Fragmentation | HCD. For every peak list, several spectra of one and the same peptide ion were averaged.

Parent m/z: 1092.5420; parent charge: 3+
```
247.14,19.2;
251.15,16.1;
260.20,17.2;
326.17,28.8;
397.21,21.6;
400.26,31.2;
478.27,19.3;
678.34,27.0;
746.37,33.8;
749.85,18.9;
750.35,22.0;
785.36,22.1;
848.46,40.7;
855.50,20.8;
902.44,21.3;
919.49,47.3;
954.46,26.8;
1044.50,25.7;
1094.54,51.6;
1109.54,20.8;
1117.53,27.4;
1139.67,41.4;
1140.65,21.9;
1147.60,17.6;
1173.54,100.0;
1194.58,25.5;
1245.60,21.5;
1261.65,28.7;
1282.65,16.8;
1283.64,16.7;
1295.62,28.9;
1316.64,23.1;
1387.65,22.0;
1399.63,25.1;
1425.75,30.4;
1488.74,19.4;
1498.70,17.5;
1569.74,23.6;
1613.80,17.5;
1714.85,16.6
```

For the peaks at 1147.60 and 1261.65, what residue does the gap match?
They sit 114.05 apart, and that matches asparagine (N) (residue mass 114.04).

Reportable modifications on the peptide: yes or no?
Yes. Mods: oxidation on M7 and oxidation on M27.

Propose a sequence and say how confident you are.
HLAEFWM[Oxidation]LEPEVAFANLNDIAGLAEAM[Oxidation]LK - high

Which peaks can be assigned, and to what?
ion	m/z
b9	1173.54
y9	919.49
y8	848.46
PEV internal	326.17
y12	1261.65
y6	678.34
b8	1044.50
b11	1399.63
b13	1569.74
b13^2+	785.36
b12^2+ isotope	750.35
PEVA internal	397.21
y9-CH4SO	855.50
b9-CH4SO	1109.54
y4	478.27
b12^2+	749.85
y11	1147.60
b12	1498.70
y2	260.20
b2	251.15

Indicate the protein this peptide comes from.
Asparagine--tRNA ligase (asnS, P0A8M0), residues 243 to 271.

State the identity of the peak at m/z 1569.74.
Assignment for m/z 1569.74: b13, i.e. the first 13 residues (HLAEFWMLEPEVA), charge 1+.

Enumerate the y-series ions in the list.
y2, y4, y6, y8, y9, y11 and y12.

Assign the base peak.
Ion b9 is the peak at m/z 1173.54: the first 9 residues (HLAEFWMLE), charge 1+.